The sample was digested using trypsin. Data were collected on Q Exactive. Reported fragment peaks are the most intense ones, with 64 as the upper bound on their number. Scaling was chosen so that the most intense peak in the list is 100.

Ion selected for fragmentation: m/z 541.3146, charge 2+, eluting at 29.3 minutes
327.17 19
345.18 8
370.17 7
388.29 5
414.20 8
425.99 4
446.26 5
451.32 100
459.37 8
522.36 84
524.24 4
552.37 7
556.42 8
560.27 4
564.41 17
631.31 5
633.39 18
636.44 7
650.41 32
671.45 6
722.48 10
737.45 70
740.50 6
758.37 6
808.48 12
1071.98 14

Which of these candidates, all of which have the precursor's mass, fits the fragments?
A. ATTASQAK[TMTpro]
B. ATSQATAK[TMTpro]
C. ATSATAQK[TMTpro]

Best fit: A

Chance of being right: 99%
Ions assigned:
- b4-H2O, 327.17
- b4, 345.18
- b5-H2O, 414.20
- y6-H2O 2+, 446.26
- y1, 451.32
- b6, 560.27
- b7, 631.31
- y3-NH3, 633.39
- y3, 650.41
- y4, 737.45
- y5, 808.48